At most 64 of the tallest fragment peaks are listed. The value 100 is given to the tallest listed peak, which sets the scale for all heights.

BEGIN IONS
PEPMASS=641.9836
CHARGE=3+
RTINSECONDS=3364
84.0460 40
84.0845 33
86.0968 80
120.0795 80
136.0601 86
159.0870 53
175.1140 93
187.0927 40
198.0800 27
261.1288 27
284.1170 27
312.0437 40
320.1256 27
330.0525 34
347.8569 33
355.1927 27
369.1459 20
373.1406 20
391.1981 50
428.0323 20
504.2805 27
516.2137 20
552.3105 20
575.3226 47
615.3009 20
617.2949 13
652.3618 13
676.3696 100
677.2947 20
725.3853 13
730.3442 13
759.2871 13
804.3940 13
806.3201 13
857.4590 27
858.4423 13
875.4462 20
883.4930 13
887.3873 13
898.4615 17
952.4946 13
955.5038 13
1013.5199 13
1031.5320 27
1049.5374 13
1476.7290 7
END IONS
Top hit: YGSWWNVGVAQTALSER - high
Modified residues: none
Elemental formula: C87H126N24O26
Error: +0.8 ppm
Backbone bonds with an ion: 8 of 16
Observed mass: 1922.929 Da
Annotation:
* 175.1140 = y1+
* 391.1981 = y3+
* 504.2805 = y4+
* 575.3226 = y5+
* 676.3696 = y6+
* 804.3940 = y7+
* 875.4462 = y8+
* 1031.5320 = y10+
* 187.0927 = y3-H2O++
* 857.4590 = y8-H2O+
* 858.4423 = y8-NH3+
* 1013.5199 = y10-H2O+
* 84.0460 = E-H2O immonium
* 86.0968 = L/I immonium

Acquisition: The digestion used trypsin.